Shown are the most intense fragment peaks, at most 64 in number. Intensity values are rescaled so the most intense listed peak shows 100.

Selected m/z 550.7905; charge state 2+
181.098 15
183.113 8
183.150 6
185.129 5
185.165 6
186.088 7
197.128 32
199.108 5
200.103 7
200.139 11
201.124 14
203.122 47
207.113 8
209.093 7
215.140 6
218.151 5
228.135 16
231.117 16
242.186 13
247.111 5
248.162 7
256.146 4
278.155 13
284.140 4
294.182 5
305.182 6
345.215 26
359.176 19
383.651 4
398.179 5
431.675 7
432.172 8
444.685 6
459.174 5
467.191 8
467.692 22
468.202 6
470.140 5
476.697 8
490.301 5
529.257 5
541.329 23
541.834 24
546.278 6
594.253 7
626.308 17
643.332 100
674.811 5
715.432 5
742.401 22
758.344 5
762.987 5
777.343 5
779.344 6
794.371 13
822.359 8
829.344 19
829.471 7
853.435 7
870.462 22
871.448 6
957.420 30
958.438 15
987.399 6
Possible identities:
* MVQVPWNAR (98%)
Molecular formula: C49H77N15O12S
Calculated mass: 1099.5597 Da
Bond coverage: 4 of 8
Specificity: one end was not made by the enzyme
Fragment annotation: a2+ (203.122), b2+ (231.117), b3+ (359.176), y4-NH3+ (529.257), y4+ (546.278), y5-NH3+ (626.308), y5+ (643.332), y6+ (742.401), y7-NH3+ (853.435), y7+ (870.462)

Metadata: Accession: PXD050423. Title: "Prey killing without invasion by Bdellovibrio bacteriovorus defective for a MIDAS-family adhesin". Experimental condition: organism: Escherichia coli prey with Bdellovibrio bacteriovorus predator; strain: B. bacteriovorus HD100 Δbd0875 on E. coli S17-1; material: empty bdelloplasts enriched by Percoll gradient; genotype: predator deletion of bd0875 (MIDAS adhesin). Enzymatic digestion was performed using trypsin. Peptides were fragmented with HCD and the spectra were recorded on Q Exactive.